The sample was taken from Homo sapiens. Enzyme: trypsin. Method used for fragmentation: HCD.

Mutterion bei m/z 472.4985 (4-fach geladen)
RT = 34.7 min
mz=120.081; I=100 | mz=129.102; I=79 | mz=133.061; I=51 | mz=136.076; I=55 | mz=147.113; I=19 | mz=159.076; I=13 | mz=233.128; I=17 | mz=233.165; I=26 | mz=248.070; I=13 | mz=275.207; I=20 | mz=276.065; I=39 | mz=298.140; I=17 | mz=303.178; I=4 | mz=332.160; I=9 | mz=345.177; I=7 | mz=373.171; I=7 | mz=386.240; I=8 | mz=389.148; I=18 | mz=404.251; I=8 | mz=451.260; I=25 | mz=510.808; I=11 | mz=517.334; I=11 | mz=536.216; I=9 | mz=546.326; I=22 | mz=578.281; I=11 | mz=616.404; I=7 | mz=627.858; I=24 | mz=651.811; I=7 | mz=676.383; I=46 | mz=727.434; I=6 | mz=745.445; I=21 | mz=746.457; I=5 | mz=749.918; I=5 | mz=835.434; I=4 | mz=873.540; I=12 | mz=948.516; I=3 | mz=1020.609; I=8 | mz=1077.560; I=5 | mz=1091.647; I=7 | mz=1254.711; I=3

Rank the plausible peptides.
  DC[+57.0215]IFPYAFKEVIEKK (99%)

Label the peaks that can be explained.
ion	m/z
y1	147.113
y2	275.207
y3	404.251
y4	517.334
y5	616.404
y6	745.445
y7	873.540
y8	1020.609
y8++	510.808
y9	1091.647
y9++	546.326
y10	1254.711
y10++	627.858
y11++	676.383
y11+++	451.260
y12++	749.918
b2	276.065
b3	389.148
b4	536.216
y1-H2O	129.102
y3-H2O	386.240
y6-H2O	727.434
a2	248.070
internal PYA	332.160
Imm-F	120.081
Imm-Y	136.076

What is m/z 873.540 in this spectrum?
What appears at m/z 873.540 is y7, namely the last 7 residues (KEVIEKK), charge 1+.

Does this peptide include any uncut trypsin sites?
2 left uncut: after K9 and K14.